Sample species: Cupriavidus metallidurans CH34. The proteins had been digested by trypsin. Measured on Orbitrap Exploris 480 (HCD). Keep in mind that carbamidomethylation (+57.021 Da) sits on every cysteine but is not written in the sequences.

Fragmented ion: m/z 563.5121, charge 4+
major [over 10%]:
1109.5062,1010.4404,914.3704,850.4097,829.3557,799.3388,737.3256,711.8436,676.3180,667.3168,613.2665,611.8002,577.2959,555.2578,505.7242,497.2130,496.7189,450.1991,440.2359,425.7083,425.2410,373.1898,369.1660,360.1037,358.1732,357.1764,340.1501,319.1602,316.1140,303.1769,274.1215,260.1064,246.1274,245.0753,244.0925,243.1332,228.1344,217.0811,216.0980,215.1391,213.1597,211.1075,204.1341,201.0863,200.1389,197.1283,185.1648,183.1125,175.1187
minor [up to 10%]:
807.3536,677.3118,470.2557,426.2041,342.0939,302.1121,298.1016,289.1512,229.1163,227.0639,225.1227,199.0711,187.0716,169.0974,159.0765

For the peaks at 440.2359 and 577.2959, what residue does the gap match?
With a residue mass of 137.0589, histidine (H) matches the gap of 137.0600.

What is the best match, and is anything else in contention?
{"LNELDEDAEIVCICHHGAR": "very strong"}

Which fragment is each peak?
internal-DA-CO at 159.0765; y1 at 175.1187; internal-IV-CO at 185.1648; internal-DA at 187.0716; a2 at 200.1389; internal-AE at 201.0863; b2-NH3 at 211.1075; internal-IV at 213.1597; internal-EL-CO at 215.1391; internal-NE-CO at 216.0980; internal-DE-CO at 217.0811; internal-EL-H2O at 225.1227; internal-DE-H2O at 227.0639; b2 at 228.1344; internal-LD at 229.1163; internal-EL at 243.1332; internal-NE at 244.0925; internal-DE at 245.0753; internal-CI-CO at 246.1274; internal-VC at 260.1064; internal-CI at 274.1215; y5(2+) at 289.1512; internal-EDA-H2O at 298.1016; y3 at 303.1769; internal-EDA at 316.1140; b3-NH3 at 340.1501; internal-DED-H2O at 342.0939; b3 at 357.1764; internal-DED at 360.1037; y6(2+) at 369.1660; internal-IVC at 373.1898; y7(2+) at 425.7083; y4 at 440.2359; b4 at 470.2557; y8-NH3(2+) at 497.2130; y8(2+) at 505.7242; y9(2+) at 555.2578; y5 at 577.2959; y10(2+) at 611.8002; y11-H2O(2+) at 667.3168; y11(2+) at 676.3180; y12(2+) at 711.8436; y6 at 737.3256; b7 at 829.3557; y7 at 850.4097; y8 at 1010.4404; y9 at 1109.5062

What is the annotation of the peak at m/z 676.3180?
m/z 676.3180 is assigned as y11(2+), that is, the last 11 residues (EIVCICHHGAR), charge 2+.